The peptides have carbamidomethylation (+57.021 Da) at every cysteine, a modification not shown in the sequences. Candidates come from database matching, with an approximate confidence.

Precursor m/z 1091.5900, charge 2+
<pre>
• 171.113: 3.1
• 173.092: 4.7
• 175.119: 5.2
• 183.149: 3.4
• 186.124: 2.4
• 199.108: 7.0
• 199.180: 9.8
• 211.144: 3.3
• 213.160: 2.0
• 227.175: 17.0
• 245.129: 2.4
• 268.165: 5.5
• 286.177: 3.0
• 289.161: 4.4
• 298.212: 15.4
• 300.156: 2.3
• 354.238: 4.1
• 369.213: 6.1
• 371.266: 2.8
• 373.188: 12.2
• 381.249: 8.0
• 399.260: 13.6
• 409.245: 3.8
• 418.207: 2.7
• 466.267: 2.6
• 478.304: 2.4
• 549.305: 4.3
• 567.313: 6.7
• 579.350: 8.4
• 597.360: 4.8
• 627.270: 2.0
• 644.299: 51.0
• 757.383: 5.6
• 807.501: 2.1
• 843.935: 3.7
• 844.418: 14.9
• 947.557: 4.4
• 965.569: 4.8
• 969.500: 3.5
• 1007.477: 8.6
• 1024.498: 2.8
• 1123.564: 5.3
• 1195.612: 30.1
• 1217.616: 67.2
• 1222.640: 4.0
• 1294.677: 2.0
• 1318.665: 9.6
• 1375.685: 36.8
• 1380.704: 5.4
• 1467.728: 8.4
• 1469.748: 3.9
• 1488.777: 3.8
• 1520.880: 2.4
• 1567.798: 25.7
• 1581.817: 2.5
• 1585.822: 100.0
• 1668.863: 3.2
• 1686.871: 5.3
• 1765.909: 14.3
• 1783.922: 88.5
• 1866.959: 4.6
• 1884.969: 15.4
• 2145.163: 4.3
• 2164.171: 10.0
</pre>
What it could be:
- LLATPTPIGTPLYSIPEENR | 0.99
Calculated monoisotopic mass: 2181.1681 Da
Precursor mass error: -1.2 ppm
Backbone bonds with an ion: 16 of 19
Order not shown by the fragments: P11-L12, P16-E17
Identified fragments: y1 +R 175.119, y2 +N 289.161, y3 +E 418.207, y5 +PE 644.299, y6 +I 757.383, y7 +S 844.418, y8 +Y 1007.477, y10 +PL 1217.616, y11 +T 1318.665, y12 +G 1375.685, y13 +I 1488.777, y14 +P 1585.822, y15 +T 1686.871, y15^2 843.935, y16 +P 1783.922, y17 +T 1884.969, b2 +LL 227.175, b3 +A 298.212, b4 +T 399.260, b6 +PT 597.360, b8 +PI 807.501, b10 +GT 965.569, y5-17 627.270, y14-18 1567.798, y15-18 1668.863, y16-18 1765.909, y17-18 1866.959, y18-18^2 969.500, b4-18 381.249, b5-18 478.304, b6-18 579.350, b10-18 947.557, b15-18 1520.880, a2 199.180, a4 371.266, int IG 171.113, int AT 173.092, int PI-28 183.149, int TP 199.108, int PI 211.144, int PIG 268.165, int LAT 286.177, int TPT 300.156, int TPIG 369.213, int PTPI 409.245, int PTPIG 466.267, int PTPIGT 567.313

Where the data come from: The sample was prepared from Nicotiana benthamiana. The sample: material: leaf nuclear fractions and isolated Cajal bodies; extract: fluorescence-activated sorted nuclei and particles, crosslink reversed; method: label-free, Orbitrap Exploris 480, top20 HCD; pooled peak list. The digest was prepared with trypsin. Processing: isotope clusters collapsed and converted to charge 1; other peaks left as measured.